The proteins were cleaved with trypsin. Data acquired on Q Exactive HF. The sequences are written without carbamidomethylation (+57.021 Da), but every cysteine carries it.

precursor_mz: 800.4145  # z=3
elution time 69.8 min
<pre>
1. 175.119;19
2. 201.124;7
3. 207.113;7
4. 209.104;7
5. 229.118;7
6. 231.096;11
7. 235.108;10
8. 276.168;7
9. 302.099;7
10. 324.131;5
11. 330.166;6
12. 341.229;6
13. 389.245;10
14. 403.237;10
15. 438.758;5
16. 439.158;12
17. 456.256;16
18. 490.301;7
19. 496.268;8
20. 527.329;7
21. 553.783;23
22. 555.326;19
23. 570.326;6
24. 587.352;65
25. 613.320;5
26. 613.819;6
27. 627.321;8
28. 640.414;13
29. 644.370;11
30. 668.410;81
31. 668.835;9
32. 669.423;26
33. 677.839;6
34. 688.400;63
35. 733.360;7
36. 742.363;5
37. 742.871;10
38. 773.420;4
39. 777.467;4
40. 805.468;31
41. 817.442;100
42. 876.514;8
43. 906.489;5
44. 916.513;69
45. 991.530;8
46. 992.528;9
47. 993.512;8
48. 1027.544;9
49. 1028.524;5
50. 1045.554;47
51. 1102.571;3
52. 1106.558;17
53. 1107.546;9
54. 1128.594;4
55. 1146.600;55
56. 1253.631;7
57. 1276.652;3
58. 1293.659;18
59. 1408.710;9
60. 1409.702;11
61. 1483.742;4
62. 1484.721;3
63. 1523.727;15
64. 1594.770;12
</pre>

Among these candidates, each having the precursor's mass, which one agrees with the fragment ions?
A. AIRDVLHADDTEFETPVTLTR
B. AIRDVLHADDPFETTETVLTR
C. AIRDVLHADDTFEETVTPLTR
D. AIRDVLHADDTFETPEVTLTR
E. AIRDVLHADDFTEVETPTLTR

The answer is E. In terms of matched b and y ions, the counts are 24 for A, 19 for B, 25 for C, 25 for D and 31 for E.

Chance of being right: 99%
Matched peaks: 175.119 y_1 | 201.124 EV-CO internal | 209.104 HA internal | 229.118 EV internal | 231.096 TE internal | 276.168 y_2 | 302.099 ADD internal | 324.131 HAD internal | 330.166 TEV internal | 341.229 b_3 | 389.245 y_3 | 403.237 b_7++ | 438.758 b_8++ | 439.158 HADD internal | 456.256 b_4 | 490.301 y_4 | 496.268 b_9++ | 527.329 a_5 | 553.783 b_10++ | 555.326 b_5 | 570.326 y_5-NH3 | 587.352 y_5 | 627.321 b_11++ | 640.414 a_6 | 668.410 b_6 | 668.835 b_12-H2O++ | 677.839 b_12++ | 688.400 y_6 | 733.360 b_13-H2O++ | 742.363 b_13++ | 805.468 b_7 | 817.442 y_7 | 876.514 b_8 | 916.513 y_8 | 991.530 b_9 | 992.528 b_9 isotope | 1027.544 y_9-H2O | 1028.524 y_9-NH3 | 1045.554 y_9 | 1106.558 b_10 | 1128.594 y_10-H2O | 1146.600 y_10 | 1253.631 b_11 | 1276.652 y_11-NH3 | 1293.659 y_11 | 1408.710 y_12 | 1409.702 y_12 isotope | 1483.742 b_13 | 1523.727 y_13 | 1594.770 y_14